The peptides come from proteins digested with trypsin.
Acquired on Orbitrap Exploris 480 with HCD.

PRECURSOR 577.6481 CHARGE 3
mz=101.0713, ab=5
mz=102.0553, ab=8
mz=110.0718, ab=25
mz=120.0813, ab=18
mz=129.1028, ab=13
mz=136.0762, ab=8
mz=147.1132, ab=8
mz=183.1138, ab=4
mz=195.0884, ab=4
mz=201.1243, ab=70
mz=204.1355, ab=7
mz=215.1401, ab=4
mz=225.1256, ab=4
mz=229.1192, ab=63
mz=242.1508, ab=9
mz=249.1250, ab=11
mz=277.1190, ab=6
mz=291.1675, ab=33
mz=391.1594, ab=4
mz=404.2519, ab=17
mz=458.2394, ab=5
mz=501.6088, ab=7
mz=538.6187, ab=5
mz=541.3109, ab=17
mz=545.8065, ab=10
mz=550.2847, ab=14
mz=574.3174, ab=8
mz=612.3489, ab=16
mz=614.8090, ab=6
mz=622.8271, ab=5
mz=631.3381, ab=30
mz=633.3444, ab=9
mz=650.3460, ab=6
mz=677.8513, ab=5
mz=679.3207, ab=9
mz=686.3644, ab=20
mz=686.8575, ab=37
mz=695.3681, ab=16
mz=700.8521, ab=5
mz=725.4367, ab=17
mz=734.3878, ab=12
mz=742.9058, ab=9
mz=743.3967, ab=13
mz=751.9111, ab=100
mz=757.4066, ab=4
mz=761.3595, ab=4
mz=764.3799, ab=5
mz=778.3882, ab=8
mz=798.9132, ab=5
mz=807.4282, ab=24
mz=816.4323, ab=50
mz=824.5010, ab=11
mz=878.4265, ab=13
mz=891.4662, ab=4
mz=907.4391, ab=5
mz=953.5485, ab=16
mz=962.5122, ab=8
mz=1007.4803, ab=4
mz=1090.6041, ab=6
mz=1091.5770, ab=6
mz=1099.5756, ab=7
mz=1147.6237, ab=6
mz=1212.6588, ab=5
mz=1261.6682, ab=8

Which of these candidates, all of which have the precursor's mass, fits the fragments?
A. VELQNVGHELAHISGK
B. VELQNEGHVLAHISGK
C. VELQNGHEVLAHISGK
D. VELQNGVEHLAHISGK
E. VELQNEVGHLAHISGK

Choose C, VELQNGHEVLAHISGK.

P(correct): 99%
Peak annotations:
mz,ion
101.0713,imm Q
102.0553,imm E
110.0718,imm H
129.1028,y1-H2O
147.1132,y1
195.0884,internal GH
201.1243,a2
204.1355,y2
229.1192,b2
242.1508,internal LQ
291.1675,y3
404.2519,y4
501.6088,y14+++
541.3109,y5
545.8065,y10++
574.3174,y11++
612.3489,y6
622.8271,y12-NH3++
631.3381,y12++
686.3644,y13-H2O++
686.8575,y13-NH3++
695.3681,y13++
725.4367,y7
742.9058,y14-H2O++
743.3967,y14-NH3++
751.9111,y14++
761.3595,b7-NH3
778.3882,b7
807.4282,y15-H2O++
816.4323,y15++
824.5010,y8
907.4391,b8
953.5485,y9
1090.6041,y10
1147.6237,y11
1261.6682,y12